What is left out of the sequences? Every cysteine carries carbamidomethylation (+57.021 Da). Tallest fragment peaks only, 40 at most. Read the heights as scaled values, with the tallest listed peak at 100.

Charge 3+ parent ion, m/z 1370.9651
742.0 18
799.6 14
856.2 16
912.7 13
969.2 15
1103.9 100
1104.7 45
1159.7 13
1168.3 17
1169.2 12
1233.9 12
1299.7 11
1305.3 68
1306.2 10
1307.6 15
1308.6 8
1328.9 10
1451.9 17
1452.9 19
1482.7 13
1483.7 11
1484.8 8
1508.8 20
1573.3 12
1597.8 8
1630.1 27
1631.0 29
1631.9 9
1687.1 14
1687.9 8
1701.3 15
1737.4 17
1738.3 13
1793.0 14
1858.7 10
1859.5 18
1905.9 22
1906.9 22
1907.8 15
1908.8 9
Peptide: AGAPVDQTIDQLCEFMEPGDIIIDGGNEWYENTEKR (confidence 0.90)
Molecular formula: C177H268N46O63S2
Monoisotopic mass: 4109.8623 Da
Share of listed intensity explained: 45%
Cleavages seen: 11 of 35
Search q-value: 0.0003
Order taken from the database: A1-V5, D6-I9, D10-L12, C13-F15, P18-D20, G25-R36
Peak identities:
mz,ion
1482.7,y12
742.0,y12^2
1597.8,y13
799.6,y13^2
856.2,y14^2
912.7,y15^2
969.2,y16^2
1103.9,y19^2
1168.3,y20^2
1233.9,y21^2
1451.9,y24^2
1630.1,y27^2
1858.7,y31^2
1905.9,b17
1483.7,y12 iso1
1906.9,b17 iso1

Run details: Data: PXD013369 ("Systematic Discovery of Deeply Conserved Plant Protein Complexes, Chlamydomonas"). This sample is of Chlamydomonas reinhardtii origin. The sample: run type: fraction series; material: whole cells; fraction: 50. The digest was prepared with trypsin. MS2 fragmentation method: CID. Expect fragment mass errors of up to 0.5 m/z.